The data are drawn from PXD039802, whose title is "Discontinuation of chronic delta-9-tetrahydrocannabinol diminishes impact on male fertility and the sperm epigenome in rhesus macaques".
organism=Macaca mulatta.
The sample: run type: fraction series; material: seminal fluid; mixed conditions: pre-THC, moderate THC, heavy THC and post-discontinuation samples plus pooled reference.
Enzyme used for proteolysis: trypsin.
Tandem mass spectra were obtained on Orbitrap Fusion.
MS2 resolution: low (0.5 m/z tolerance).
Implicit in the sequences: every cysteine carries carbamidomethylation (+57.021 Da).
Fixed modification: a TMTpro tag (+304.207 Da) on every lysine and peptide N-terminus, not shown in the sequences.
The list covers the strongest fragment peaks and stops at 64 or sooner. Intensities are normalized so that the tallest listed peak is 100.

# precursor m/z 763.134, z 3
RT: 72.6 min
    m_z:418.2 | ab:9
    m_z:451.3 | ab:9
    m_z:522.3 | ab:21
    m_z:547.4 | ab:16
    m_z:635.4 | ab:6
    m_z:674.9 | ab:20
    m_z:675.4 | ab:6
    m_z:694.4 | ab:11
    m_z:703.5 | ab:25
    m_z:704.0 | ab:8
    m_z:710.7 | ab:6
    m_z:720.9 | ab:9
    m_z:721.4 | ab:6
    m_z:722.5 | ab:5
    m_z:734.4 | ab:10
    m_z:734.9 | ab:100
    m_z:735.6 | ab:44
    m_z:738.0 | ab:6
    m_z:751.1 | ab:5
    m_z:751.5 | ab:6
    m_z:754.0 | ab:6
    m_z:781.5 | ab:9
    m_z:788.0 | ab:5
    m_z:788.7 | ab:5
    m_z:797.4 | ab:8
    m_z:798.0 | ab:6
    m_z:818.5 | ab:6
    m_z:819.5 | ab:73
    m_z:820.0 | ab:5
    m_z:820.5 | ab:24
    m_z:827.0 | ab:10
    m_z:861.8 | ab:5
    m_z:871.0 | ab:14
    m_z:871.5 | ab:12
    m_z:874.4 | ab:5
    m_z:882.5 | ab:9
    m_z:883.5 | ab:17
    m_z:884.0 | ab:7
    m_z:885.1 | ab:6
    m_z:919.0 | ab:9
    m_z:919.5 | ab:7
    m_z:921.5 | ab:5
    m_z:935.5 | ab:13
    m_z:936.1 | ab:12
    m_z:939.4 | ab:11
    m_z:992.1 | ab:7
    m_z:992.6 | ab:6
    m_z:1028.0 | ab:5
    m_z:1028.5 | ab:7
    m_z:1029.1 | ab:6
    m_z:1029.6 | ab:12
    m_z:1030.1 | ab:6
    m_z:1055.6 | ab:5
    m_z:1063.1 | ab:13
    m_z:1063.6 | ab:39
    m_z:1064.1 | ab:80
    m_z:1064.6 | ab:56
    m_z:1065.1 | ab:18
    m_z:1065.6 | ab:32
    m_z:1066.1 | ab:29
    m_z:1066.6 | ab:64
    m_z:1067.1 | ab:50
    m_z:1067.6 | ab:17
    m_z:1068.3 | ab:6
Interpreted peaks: 734.9 b8^2, 819.5 y5, 703.5 y8^2, 522.3 y2, 674.9 y7^2, 883.5 b11^2, 547.4 b2, 871.0 y11^2, 935.5 y12^2, 939.4 b6, 694.4 b3, 827.0 b10^2, 919.0 b12^2, 781.5 b4, 451.3 y1, 418.2 b1, 882.5 b5, 797.4 y10^2, 635.4 y3, 754.0 y9^2, 921.5 b6-H2O
Proposed sequence: LEFSTGPKPSIAK (99%)
PTMs: only the fixed ones
Formula: C87[13C]21H178N18[15N]6O28
Explained intensity: 37%
Cleavages seen: 10 of 12